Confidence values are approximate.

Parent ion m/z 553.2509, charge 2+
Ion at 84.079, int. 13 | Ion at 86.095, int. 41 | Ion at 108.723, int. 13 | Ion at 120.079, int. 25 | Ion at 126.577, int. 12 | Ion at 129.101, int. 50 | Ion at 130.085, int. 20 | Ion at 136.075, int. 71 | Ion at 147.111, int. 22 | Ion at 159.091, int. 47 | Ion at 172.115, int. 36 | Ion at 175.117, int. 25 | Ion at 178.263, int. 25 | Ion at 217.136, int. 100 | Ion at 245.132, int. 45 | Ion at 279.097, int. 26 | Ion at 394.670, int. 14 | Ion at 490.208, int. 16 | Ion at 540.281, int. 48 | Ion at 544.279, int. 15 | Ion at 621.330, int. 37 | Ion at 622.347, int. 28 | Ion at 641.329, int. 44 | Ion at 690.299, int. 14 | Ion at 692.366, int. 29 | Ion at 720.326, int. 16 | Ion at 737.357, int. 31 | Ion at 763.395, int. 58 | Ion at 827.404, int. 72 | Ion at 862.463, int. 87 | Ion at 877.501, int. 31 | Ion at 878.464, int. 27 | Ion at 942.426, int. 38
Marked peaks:
* 175.117 = y1
* 540.281 = y4
* 641.329 = y5
* 827.404 = y6
* 942.426 = y7
* 279.097 = b2
* 136.075 = imm(Y)
* 159.091 = imm(W)
Top candidate: YDWTYTTR (confidence 99%)
Calculated monoisotopic mass: 1104.4876 Da | Mass error: -0.3 ppm | Backbone bonds with an ion: 5 of 7 | Order not shown by the fragments: Y5-T7

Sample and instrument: Sample conditions: organism: Saccharomyces cerevisiae. The proteins were cleaved with trypsin. Acquired with HCD fragmentation.